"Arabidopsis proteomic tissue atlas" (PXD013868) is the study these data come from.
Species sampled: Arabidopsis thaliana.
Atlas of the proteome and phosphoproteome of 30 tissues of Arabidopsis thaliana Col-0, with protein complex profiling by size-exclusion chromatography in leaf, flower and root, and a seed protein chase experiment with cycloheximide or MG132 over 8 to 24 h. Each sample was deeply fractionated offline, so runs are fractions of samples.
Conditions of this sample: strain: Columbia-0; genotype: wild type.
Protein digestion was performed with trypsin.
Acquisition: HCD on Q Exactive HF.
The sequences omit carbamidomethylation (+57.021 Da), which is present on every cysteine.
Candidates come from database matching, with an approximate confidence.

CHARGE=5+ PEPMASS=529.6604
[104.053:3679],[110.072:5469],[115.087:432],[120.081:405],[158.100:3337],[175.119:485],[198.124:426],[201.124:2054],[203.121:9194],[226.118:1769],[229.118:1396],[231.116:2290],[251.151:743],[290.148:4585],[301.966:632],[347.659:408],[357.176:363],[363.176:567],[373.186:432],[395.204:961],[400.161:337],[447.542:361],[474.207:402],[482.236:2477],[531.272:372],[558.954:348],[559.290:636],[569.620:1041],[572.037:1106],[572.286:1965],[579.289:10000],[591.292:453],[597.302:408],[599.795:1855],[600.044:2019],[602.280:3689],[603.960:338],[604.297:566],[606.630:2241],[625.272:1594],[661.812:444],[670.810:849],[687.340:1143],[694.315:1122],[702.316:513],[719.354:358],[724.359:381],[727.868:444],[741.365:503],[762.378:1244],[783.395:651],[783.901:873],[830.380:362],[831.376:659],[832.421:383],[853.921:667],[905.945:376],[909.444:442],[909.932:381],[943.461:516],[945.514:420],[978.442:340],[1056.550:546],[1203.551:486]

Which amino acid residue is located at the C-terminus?
R (arginine).

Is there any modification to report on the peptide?
No modification to report.

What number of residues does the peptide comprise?
22 residues long.

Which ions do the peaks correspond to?
104.053: imm M
110.072: imm H
120.081: imm F
175.119: y1+
198.124: PQ-CO internal
201.124: VE-CO internal
203.121: a2+
226.118: PQ internal
229.118: VE internal
231.116: b2+
251.151: HL internal
290.148: y5++
347.659: y6++
357.176: LDQ internal
363.176: PQH internal
373.186: PQF internal
395.204: y3+
400.161: FHD internal
447.542: y11+++
482.236: y4+
579.289: y5+
591.292: PQHLD internal
602.280: y10++
603.960: y15+++
604.297: y15+++ isotope
625.272: PQFHD internal
670.810: y11++
687.340: y17+++
694.315: y6+
762.378: y19+++
783.901: y13++
831.376: y7+
978.442: y8+
1203.551: y10+

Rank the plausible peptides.
MVEPQHLDQLLHPQFHDPSGYR - almost certain, 99%

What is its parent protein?
Pyruvate, phosphate dikinase 1, chloroplastic (PPDK, O23404), residues 457 to 478 (not unique: other genes encoding it, 3).

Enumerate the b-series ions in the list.
b2.

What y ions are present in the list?
y1, y3, y4, y5, y6, y7, y8, y10, y11, y13, y15, y17 and y19.